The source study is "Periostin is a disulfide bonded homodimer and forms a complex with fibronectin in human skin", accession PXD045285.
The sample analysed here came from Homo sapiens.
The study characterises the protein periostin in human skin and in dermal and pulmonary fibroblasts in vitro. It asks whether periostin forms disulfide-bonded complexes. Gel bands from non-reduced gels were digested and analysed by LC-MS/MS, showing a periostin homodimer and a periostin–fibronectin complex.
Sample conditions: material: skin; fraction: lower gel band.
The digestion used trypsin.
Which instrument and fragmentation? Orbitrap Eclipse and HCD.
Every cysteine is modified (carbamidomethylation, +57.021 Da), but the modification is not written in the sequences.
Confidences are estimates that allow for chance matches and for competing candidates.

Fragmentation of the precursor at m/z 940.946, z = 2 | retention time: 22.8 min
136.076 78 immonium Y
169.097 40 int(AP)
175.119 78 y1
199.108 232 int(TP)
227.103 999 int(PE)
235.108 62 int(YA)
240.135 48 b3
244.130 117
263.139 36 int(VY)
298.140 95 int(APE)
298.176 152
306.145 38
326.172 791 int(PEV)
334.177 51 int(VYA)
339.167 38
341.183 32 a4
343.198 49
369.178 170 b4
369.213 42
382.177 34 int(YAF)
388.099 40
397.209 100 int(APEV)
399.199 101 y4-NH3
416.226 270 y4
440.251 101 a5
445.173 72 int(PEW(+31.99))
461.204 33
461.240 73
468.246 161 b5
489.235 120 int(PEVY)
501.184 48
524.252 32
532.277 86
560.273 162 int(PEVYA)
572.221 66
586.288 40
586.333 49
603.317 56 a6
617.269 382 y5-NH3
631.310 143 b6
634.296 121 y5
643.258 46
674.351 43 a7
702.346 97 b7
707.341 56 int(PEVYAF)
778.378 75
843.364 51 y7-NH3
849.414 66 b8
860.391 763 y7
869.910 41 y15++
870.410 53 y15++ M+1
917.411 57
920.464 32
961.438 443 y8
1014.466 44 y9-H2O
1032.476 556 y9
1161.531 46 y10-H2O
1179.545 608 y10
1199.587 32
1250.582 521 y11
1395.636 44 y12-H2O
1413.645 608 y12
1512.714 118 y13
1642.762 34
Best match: AAPEVYAFATPEW(+31.99)PGSR (very likely)
Modifications: dioxidation on W13
Matched intensity: 88%
Bond coverage: 12 of 16
Residues whose order the peaks leave open: P11-E12, P14-S16